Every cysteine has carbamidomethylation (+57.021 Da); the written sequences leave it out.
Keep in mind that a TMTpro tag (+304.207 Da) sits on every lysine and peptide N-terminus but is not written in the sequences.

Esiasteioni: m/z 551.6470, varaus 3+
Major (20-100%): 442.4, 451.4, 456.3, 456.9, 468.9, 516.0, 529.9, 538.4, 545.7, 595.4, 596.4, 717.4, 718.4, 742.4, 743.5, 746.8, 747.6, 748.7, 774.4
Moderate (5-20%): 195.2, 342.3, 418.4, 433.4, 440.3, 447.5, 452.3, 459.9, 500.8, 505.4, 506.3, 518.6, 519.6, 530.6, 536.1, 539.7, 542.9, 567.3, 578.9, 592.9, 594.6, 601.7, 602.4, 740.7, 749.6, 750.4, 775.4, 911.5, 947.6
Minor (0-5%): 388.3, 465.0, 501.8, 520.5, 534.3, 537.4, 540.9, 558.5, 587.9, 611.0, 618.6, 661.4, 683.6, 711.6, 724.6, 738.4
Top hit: LSPDGHFGSK
Confidence: 99%
Bonds covered: 9 of 9
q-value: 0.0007
Source protein: Nuclear protein localization protein 4 homolog (Nploc4, Q9ES54)
Location: 357-366
Species: Rattus norvegicus
Measured neutral mass: 1651.919 Da
Identified fragments: b1 at 418.4, y1-H2O at 433.4, y5 2+ at 440.3, y1 at 451.4, y1 isotope at 452.3, b6 2+ at 456.3, y6 2+ at 468.9, b2 at 505.4, b7 2+ at 529.9, y2 at 538.4, parent-H2O 3+ at 545.7, b8 2+ at 558.5, b9-H2O 2+ at 592.9, y3 at 595.4, y3 isotope at 596.4, b3 at 602.4, y9 2+ at 618.6, b4 at 717.4, b4 isotope at 718.4, y4 at 742.4, y4 isotope at 743.5, b5 at 774.4, b5 isotope at 775.4, b6 at 911.5

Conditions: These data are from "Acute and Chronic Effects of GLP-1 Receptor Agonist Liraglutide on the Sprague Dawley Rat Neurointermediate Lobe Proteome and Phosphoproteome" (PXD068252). The sample material stems from Rattus norvegicus. Experimental condition: material: neurointermediate lobe of pituitary; strain: Sprague Dawley; fraction: 12. The protein sample was treated with trypsin for digestion. Instrument: Orbitrap Fusion Lumos, CID. Fragment m/z values are accurate only to about 0.5.